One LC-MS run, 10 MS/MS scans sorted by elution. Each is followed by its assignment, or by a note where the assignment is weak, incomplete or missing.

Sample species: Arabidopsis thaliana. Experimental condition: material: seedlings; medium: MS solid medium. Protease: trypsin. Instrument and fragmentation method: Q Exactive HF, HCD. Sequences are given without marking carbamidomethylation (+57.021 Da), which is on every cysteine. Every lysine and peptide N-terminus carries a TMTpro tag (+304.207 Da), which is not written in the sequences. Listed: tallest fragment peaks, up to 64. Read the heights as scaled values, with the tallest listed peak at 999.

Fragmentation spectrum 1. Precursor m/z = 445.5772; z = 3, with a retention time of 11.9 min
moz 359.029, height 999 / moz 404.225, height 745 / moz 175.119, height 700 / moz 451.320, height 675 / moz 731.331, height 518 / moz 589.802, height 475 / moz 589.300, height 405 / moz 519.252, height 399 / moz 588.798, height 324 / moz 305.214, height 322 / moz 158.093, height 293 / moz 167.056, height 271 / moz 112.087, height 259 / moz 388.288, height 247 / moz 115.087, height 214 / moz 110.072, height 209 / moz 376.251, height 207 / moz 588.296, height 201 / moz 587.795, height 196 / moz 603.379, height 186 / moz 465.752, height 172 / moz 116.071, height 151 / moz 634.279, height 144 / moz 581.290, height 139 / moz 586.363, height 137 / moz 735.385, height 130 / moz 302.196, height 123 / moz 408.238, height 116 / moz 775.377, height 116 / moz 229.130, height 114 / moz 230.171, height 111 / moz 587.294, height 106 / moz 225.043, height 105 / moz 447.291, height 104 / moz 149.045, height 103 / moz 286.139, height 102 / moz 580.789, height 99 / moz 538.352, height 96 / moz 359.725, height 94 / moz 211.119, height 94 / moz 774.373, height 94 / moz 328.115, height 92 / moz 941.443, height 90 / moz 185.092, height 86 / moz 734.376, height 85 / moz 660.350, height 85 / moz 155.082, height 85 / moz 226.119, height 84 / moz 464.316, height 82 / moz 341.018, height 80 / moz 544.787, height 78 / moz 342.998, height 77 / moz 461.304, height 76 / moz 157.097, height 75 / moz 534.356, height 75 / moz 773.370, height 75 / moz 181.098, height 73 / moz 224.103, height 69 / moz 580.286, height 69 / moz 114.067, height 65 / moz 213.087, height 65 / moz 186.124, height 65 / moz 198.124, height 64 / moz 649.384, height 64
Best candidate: AARPDDASAR selected as M+1
Probability correct: 0.99
Bond coverage: 8 of 9 | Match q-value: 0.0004 | Measured neutral mass: 1333.710 Da (M+1 peak)
Marked peaks: imm(R-NH3) = 112.087, y1-NH3 = 158.093, y1 = 175.119, y2-NH3 = 229.130, b3++ = 302.196, cleaved tag = 305.214, int. PDD = 328.115, b1 = 376.251, y4 = 404.225, b5++ = 408.238, b2 = 447.291, b6++ = 465.752, y5 = 519.252, b8++ = 544.787, b3-NH3 = 586.363, y6 = 634.279, y7 = 731.331, y9-NH3 = 941.443

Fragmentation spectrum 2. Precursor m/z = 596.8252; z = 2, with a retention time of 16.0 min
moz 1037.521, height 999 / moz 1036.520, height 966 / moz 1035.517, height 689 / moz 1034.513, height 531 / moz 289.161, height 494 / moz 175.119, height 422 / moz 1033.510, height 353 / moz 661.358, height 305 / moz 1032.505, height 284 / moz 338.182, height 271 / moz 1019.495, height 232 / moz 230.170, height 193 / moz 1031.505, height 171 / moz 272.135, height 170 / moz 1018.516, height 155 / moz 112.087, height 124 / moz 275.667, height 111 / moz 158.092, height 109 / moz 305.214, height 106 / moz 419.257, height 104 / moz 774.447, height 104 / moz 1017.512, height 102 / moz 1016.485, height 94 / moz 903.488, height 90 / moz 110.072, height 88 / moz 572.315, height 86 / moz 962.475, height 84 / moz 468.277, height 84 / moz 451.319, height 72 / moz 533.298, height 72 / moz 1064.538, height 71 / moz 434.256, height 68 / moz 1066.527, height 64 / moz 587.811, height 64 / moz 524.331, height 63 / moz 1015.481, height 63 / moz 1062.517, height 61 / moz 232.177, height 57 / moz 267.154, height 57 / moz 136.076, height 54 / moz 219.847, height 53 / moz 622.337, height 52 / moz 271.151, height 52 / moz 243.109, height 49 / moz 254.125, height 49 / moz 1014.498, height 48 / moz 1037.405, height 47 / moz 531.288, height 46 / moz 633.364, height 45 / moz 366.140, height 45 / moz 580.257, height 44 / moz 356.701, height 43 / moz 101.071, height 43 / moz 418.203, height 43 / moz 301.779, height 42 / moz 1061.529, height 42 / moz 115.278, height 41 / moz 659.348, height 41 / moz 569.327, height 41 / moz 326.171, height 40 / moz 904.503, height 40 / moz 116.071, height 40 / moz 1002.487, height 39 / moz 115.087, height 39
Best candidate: NNQIENR selected as M+1
Probability correct: 0.99
Bond coverage: 6 of 6 | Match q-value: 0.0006 | Measured neutral mass: 1191.636 Da (M+1 peak)
Marked peaks: imm(Q) = 101.071, imm(R-NH3) = 112.087, y1-NH3 = 158.092, y1 = 175.119, y2-H2O = 271.151, y2-NH3 = 272.135, y2 = 289.161, cleaved tag = 305.214, y3 = 418.203, b1 = 419.257, y4 = 531.288, b2 = 533.298, parent-NH3++ = 587.811, a3 = 633.364, y5 = 659.348, b3 = 661.358, b4 = 774.447, b5 = 903.488

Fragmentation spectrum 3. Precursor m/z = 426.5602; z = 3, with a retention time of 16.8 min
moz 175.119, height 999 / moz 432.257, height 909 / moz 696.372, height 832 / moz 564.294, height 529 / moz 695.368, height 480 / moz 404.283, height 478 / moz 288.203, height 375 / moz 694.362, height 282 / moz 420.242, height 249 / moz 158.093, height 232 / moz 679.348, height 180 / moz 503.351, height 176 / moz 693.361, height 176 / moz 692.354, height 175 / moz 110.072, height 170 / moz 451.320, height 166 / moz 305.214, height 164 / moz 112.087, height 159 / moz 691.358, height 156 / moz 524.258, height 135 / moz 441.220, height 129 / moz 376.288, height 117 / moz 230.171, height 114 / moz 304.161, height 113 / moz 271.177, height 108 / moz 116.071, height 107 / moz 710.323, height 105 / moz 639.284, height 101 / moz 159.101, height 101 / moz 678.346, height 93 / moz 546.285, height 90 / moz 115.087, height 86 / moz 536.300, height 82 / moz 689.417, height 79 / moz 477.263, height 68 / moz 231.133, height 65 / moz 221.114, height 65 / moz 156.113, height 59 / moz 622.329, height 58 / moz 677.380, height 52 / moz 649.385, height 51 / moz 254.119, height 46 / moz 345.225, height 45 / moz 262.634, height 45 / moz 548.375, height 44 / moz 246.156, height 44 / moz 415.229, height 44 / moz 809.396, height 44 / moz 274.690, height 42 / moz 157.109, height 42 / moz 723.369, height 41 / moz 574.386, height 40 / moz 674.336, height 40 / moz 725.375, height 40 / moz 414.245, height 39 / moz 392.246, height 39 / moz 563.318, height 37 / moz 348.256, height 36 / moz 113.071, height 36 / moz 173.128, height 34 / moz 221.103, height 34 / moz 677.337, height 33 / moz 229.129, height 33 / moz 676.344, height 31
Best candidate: VVADM[+15.9949]HER selected as M+1
Probability correct: 0.99
Bond coverage: 7 of 7 | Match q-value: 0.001 | Measured neutral mass: 1276.659 Da (M+1 peak)
Marked peaks: imm(H) = 110.072, imm(R-NH3) = 112.087, y1-H2O = 157.109, y1-NH3 = 158.093, y1 = 175.119, y3++ = 221.114, y2 = 304.161, cleaved tag = 305.214, a1 = 376.288, b1 = 404.283, y3 = 441.220, b2 = 503.351, y4-CH4SO = 524.258, b3 = 574.386, y5-CH4SO = 639.284, b4 = 689.417, y6-CH4SO = 710.323

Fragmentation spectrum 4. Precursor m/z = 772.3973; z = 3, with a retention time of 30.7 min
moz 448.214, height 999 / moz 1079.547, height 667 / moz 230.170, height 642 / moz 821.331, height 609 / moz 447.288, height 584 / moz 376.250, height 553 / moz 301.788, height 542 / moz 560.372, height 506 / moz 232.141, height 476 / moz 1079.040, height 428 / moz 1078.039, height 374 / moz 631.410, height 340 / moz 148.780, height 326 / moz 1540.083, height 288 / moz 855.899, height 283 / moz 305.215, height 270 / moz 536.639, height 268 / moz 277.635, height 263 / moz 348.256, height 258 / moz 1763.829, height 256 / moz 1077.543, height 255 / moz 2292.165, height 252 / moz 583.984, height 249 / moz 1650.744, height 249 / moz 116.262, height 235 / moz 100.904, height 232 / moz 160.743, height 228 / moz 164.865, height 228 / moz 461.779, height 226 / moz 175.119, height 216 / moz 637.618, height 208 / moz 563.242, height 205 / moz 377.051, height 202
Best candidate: AALASGGNKDEEDSEGR selected as M+1
Probability correct: 0.98
Bond coverage: 9 of 16 | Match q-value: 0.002 | Measured neutral mass: 2314.170 Da (M+1 peak)
Marked peaks: y1 = 175.119, y2 = 232.141, cleaved tag = 305.215, a1 = 348.256, b1 = 376.250, b2 = 447.288, y4 = 448.214, b3 = 560.372, y5 = 563.242, b4 = 631.410, y7 = 821.331

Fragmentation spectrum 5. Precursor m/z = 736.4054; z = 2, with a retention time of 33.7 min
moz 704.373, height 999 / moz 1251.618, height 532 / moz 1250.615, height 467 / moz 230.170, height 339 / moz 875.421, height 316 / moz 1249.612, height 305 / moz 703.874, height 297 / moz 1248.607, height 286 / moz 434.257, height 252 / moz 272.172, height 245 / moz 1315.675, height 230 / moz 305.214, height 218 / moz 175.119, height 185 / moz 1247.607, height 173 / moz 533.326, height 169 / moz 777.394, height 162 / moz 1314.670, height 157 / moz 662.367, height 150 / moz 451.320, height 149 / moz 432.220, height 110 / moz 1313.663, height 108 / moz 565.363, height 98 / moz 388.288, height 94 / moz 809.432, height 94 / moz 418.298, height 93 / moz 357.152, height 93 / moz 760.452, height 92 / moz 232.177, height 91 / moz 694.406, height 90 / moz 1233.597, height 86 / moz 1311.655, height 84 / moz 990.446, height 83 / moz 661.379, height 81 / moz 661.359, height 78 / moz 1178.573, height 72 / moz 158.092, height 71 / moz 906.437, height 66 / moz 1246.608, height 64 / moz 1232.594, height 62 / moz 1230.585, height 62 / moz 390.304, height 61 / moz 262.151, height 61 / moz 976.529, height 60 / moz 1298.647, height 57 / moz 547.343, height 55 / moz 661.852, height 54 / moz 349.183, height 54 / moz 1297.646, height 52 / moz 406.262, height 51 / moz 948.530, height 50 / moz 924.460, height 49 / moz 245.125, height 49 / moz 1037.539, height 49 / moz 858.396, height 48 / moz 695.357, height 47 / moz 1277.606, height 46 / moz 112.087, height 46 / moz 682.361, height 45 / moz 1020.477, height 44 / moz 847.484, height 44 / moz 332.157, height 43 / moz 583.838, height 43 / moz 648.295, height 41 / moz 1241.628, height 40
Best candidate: EIDDENK selected as M+1
Probability correct: 0.99
Bond coverage: 6 of 6 | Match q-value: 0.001 | Measured neutral mass: 1470.796 Da (M+1 peak)
Marked peaks: cleaved tag = 305.214, a1 = 406.262, b1 = 434.257, y1 = 451.320, b2 = 547.343, y2 = 565.363, b3 = 662.367, y3 = 694.406, b4 = 777.394, y4 = 809.432, b5 = 906.437, y5 = 924.460, b6 = 1020.477, y6 = 1037.539

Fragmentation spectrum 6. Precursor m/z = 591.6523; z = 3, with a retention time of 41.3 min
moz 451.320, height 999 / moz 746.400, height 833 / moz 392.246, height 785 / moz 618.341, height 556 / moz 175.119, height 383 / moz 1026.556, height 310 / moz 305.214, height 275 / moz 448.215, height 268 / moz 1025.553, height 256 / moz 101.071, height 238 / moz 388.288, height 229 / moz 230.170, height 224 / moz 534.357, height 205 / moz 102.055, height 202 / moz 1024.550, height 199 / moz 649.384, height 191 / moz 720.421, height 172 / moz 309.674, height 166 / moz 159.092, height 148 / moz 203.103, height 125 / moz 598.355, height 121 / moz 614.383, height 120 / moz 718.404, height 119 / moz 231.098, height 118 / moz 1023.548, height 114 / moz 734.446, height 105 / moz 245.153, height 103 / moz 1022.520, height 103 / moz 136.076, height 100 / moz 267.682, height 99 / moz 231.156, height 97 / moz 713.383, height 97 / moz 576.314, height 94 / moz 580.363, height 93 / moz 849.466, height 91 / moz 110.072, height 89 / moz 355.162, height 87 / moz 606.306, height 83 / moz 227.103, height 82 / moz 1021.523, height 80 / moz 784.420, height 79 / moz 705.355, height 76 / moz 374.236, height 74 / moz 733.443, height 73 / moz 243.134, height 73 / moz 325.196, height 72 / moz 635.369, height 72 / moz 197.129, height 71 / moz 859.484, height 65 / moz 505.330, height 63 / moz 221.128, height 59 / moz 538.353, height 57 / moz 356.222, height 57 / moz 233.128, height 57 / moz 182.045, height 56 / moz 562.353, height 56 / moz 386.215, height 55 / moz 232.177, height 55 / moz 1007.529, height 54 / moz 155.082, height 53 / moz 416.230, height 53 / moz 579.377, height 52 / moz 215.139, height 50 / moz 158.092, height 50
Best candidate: SPEQIEADM[+15.9949]K selected as M+1
Probability correct: 0.99
Bond coverage: 8 of 9 | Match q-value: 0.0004 | Protein's organism: Arabidopsis thaliana | Measured neutral mass: 1771.935 Da (M+1 peak)
Marked peaks: imm(Q) = 101.071, imm(E) = 102.055, cleaved tag = 305.214, int. PEQ = 355.162, b1 = 392.246, y1 = 451.320, y2-CH4SO = 534.357, y2 = 598.355, b3 = 618.341, y3-CH4SO = 649.384, y3 = 713.383, a4 = 718.404, y4-CH4SO = 720.421, b4 = 746.400, y4 = 784.420, y5-CH4SO = 849.466, b5 = 859.484

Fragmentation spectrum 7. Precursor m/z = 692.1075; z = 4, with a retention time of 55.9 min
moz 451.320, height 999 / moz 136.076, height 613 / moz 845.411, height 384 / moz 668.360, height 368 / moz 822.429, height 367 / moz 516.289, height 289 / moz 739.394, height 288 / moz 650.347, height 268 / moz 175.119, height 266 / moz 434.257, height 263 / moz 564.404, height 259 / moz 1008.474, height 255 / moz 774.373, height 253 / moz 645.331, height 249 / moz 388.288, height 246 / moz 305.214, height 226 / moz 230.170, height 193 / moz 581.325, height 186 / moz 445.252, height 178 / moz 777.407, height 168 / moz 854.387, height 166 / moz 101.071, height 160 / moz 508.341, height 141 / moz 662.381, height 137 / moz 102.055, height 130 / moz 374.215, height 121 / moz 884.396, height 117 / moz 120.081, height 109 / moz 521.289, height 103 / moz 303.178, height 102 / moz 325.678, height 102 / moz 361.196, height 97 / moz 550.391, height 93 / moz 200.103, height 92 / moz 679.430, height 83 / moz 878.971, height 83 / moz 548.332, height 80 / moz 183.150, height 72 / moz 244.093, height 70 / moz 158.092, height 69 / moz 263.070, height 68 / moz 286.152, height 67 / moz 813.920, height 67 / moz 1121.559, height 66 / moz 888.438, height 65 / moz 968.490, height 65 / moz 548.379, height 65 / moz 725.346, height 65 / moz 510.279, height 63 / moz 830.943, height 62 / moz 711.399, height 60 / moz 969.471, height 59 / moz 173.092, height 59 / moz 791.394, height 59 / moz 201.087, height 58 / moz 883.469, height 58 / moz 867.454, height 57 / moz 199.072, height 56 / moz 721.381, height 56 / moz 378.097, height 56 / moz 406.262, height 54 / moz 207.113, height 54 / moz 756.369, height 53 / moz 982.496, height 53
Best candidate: EFSAQDNKDLYAEEAAAQR selected as M+1
Probability correct: 0.99
Bond coverage: 15 of 18 | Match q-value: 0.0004 | Protein's organism: Arabidopsis thaliana | Measured neutral mass: 2764.401 Da (M+1 peak)
Marked peaks: imm(Q) = 101.071, imm(E) = 102.055, imm(F) = 120.081, imm(Y) = 136.076, y1-NH3 = 158.092, int. AE-CO = 173.092, y1 = 175.119, int. AQ = 200.103, int. AE = 201.087, int. QD = 244.093, y2-NH3 = 286.152, y2 = 303.178, cleaved tag = 305.214, y3 = 374.215, a1 = 406.262, b1 = 434.257, y4 = 445.252, y5 = 516.289, b2 = 581.325, y6 = 645.331, b3-H2O = 650.347, int. DNK = 662.381, b3 = 668.360, a4 = 711.399, b4-H2O = 721.381, b4 = 739.394, y7-H2O = 756.369, y7 = 774.373, int. DNKD = 777.407, b9-NH3++ = 813.920, b9++ = 822.429, y8 = 845.411, b5 = 867.454, b10++ = 878.971, y9 = 1008.474, y10 = 1121.559

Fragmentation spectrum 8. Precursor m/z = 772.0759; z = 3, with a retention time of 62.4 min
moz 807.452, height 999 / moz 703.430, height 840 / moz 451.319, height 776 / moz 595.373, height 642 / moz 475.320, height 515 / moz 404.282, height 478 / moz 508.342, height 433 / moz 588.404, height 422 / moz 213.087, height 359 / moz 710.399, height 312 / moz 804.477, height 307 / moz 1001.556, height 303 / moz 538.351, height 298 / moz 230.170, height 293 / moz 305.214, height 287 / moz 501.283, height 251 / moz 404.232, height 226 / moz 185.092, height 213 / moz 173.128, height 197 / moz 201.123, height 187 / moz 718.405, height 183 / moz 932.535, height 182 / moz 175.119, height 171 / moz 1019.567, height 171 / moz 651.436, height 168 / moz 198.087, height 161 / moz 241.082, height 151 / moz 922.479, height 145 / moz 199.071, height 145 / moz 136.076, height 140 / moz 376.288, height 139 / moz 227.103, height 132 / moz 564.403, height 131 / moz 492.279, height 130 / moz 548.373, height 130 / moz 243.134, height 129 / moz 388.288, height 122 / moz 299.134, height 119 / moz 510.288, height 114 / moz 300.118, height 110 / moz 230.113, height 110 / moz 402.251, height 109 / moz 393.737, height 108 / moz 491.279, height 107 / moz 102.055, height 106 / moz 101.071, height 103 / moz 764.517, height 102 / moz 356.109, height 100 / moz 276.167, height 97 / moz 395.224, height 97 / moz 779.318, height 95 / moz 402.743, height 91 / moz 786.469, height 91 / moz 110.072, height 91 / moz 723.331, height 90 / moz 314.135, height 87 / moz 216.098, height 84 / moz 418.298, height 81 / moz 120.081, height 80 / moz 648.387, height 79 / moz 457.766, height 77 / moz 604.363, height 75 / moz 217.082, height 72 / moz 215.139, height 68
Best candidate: VALDTQSLEEDPDSGK selected as M+2
Probability correct: 0.99
Bond coverage: 13 of 15 | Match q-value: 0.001 | Measured neutral mass: 2313.206 Da (M+2 peak)
Marked peaks: imm(Q) = 101.071, imm(E) = 102.055, int. SL-CO = 173.128, int. DP-CO = 185.092, int. QS-H2O = 198.087, int. DT-H2O = 199.071, int. SL = 201.123, int. DP = 213.087, int. LE-CO = 215.139, int. QS = 216.098, int. DT = 217.082, int. TQ = 230.113, int. LE = 243.134, int. PDS = 300.118, cleaved tag = 305.214, a1 = 376.288, y5-H2O++ = 395.224, y5++ = 404.232, b1 = 404.282, y1 = 451.319, b2 = 475.320, y2 = 508.342, b3 = 588.404, y3 = 595.373, b4 = 703.430, y4 = 710.399, b5-H2O = 786.469, b5 = 804.477, y5 = 807.452, y6 = 922.479, b6 = 932.535, b7-H2O = 1001.556, b7 = 1019.567

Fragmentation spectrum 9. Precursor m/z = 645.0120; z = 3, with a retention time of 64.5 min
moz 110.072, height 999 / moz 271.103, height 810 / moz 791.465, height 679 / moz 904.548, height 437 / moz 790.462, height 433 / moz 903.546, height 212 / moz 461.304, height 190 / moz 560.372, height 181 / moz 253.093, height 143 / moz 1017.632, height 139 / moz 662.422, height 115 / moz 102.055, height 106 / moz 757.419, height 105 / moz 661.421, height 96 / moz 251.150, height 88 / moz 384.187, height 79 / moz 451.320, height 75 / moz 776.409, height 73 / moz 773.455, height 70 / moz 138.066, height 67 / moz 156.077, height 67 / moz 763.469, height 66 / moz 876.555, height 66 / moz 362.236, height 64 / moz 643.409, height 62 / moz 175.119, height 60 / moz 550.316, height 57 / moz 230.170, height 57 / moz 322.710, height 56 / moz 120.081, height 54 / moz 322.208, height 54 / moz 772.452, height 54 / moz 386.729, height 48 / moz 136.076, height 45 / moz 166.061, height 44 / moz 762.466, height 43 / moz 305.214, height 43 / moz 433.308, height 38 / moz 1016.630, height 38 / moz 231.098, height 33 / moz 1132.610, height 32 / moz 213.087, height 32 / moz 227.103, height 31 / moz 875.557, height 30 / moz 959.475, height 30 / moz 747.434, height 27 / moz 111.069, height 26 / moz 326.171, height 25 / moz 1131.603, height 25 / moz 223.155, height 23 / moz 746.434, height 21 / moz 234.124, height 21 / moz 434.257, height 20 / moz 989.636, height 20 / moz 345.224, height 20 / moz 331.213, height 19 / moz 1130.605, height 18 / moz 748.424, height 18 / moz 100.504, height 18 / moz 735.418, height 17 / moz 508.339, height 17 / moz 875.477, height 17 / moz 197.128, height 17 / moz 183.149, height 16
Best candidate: SGTPEVVSDPLSDVAR
Probability correct: 0.50
Measured neutral mass: 1932.014 Da
Marked peaks: imm(E) = 102.055, y1 = 175.119, cleaved tag = 305.214, y3 = 345.224, b3 = 550.316, y7 = 757.419, b5 = 776.409, b6 = 875.477, y9 = 959.475

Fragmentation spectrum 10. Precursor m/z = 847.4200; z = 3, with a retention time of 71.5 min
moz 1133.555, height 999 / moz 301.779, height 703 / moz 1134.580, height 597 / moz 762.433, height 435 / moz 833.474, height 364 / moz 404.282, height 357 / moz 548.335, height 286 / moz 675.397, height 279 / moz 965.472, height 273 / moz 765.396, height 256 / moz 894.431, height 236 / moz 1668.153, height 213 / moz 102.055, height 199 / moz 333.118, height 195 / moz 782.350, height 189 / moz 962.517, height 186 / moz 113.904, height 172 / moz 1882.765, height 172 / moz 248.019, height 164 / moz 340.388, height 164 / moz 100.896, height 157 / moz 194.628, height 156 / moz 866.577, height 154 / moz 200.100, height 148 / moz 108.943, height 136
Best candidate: VGSVDAEEDSIPAAESQFEVR selected as M+1
Probability correct: 0.90
Bond coverage: 9 of 20 | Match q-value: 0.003 | Measured neutral mass: 2539.238 Da (M+1 peak)
Marked peaks: imm(E) = 102.055, b1 = 404.282, b3 = 548.335, b5 = 762.433, y6 = 765.396, b6 = 833.474, y7 = 894.431, b7 = 962.517, y8 = 965.472, y10 = 1133.555